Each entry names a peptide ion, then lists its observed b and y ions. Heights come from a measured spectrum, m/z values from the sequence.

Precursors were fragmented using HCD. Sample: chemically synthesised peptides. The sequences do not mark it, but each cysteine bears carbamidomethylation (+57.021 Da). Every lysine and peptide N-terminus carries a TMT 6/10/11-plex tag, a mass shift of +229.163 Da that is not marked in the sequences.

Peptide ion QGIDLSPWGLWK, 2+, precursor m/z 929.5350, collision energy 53
358.23 = 65 b1
376.28 = 29 y1
415.25 = 63 b2
528.33 = 19 b3
562.36 = 17 y2
643.36 = 100 b4
675.44 = 2 y3
732.46 = 4 y4
756.45 = 9 b5
843.48 = 7 b6
918.54 = 1 y5
1015.59 = 1 y6

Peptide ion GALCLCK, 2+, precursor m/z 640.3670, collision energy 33
287.19 = 44 b1
358.23 = 100 b2
376.28 = 71 y1
471.31 = 75 b3
536.31 = 80 y2
631.34 = 94 b4
649.39 = 54 y3
744.43 = 40 b5
809.42 = 61 y4
904.46 = 22 b6
993.54 = 13 y6

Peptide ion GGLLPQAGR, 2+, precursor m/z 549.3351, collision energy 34
175.12 = 22 y1
232.14 = 3 y2
287.19 = 6 b1
303.18 = 4 y3
344.21 = 6 b2
457.30 = 34 b3
528.29 = 27 y5
570.38 = 100 b4
641.37 = 9 y6
754.46 = 2 y7
795.49 = 14 b6
811.48 = 5 y8
866.53 = 6 b7
923.55 = 9 b8

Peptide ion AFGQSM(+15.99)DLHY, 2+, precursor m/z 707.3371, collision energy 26
301.21 = 7 b1
319.14 = 74 y2
432.22 = 24 y3
448.28 = 6 b2
505.30 = 3 b3
547.25 = 3 y4
616.80 = 100 b9 2+
633.36 = 18 b4
694.29 = 2 y5
720.39 = 10 b5
781.32 = 2 y6
867.42 = 5 b6
966.40 = 2 y8
982.45 = 66 b7
1095.53 = 73 b8
1113.47 = 3 y9

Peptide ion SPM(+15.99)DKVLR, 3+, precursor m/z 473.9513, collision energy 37
175.12 = 100 y1
288.20 = 7 y2
317.20 = 44 b1
372.77 = 100 y4 2+
387.27 = 7 y3
414.26 = 1 b2
430.28 = 16 y5 2+
517.29 = 23 b5 2+
552.33 = 8 y7 2+
561.29 = 2 b3
566.83 = 19 b6 2+
623.37 = 11 b7 2+
676.32 = 6 b4
744.53 = 1 y4

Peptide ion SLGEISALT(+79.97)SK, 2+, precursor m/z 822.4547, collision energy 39
317.20 = 63 b1
376.28 = 51 y1
430.29 = 30 b2
463.31 = 57 y2
487.31 = 25 b3
616.35 = 100 b4
729.43 = 33 b5
816.47 = 34 b6
887.50 = 25 b7
1000.59 = 12 b8

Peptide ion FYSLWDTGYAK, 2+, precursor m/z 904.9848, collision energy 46
376.28 = 50 y1
377.24 = 100 b1
447.31 = 19 y2
540.30 = 50 b2
610.38 = 5 y3
627.33 = 55 b3
667.40 = 9 y4
740.42 = 12 b4
768.45 = 10 y5
883.47 = 5 y6
926.50 = 2 b5
1041.52 = 9 b6

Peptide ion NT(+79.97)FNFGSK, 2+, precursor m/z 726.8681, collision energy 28
344.21 = 25 b1
376.28 = 16 y1
463.31 = 8 y2
520.33 = 25 y3
525.23 = 52 b2
667.40 = 27 y4
672.30 = 5 b3
781.44 = 33 y5
786.34 = 13 b4
928.51 = 100 y6
933.41 = 9 b5
990.43 = 3 b6

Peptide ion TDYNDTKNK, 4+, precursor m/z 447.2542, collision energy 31
376.28 = 27 y1
424.29 = 58 y3 2+
474.82 = 100 y4 2+
490.32 = 28 y2
532.33 = 59 y5 2+
589.35 = 47 y6 2+
609.31 = 14 b3
723.35 = 2 b4

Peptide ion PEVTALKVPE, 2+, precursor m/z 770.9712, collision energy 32
245.11 = 5 y2
456.27 = 10 b2
555.33 = 7 b3
599.38 = 41 b7 2+
648.92 = 100 b8 2+
656.38 = 4 b4
697.44 = 1 b9 2+
701.44 = 4 y4
727.42 = 4 b5
814.52 = 3 y5
840.50 = 4 b6
885.56 = 2 y6
986.61 = 4 y7
1085.68 = 2 y8
1296.83 = 1 b8

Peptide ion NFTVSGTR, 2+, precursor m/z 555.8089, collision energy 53
175.12 = 74 y1
276.17 = 7 y2
333.19 = 9 y3
344.21 = 100 b1
420.22 = 11 y4
491.28 = 57 b2
519.29 = 8 y5
592.33 = 38 b3
620.34 = 3 y6
691.40 = 5 b4
767.40 = 2 y7
778.43 = 2 b5